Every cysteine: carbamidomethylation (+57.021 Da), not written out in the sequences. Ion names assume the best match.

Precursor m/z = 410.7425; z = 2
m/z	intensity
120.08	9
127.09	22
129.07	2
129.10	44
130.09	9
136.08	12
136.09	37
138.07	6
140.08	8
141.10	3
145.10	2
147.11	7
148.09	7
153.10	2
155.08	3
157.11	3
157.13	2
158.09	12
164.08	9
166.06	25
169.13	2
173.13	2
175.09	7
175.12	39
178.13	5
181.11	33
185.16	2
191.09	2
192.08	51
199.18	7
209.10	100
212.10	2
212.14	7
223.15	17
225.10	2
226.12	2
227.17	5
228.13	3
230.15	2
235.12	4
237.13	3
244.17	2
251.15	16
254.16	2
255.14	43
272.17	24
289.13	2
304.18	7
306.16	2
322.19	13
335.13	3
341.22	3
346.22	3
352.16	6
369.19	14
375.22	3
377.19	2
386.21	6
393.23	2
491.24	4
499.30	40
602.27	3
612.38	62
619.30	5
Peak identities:
b(2) 209.10
y(5) 612.38
y(2)-NH3 255.14
y(4) 499.30
y(1) 175.12
a(2) 181.11
y(2) 272.17
int. HL-CO 223.15
int. HL 251.15
y(3)-NH3 369.19
b(3) 322.19
y(1)-NH3 158.09
int. LI-CO 199.18
b(3)-H2O 304.18
y(3) 386.21
int. LI 227.17
y(6)(2+) 375.22
int. IN 228.13
int. LIN 341.22
y(1)-H2O 157.11
y(2)-H2O 254.16
int. NP 212.10
b(2)-H2O 191.09
Interpretation: AHLINPR
Confidence: confident
PTMs: none
Calculated monoisotopic mass: 819.4715 Da
Precursor mass error: -1.3 ppm
Share of listed intensity explained: 58%
Bonds covered: 6 of 6
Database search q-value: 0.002
Observed mass: 819.470 Da
Residues whose order the peaks leave open: none

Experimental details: Sample conditions: organism: wastewater treatment plant microbial community; extract: total protein, tryptic peptides. Proteins were proteolysed with trypsin. Instrument: Q Exactive Plus (fragmentation by HCD).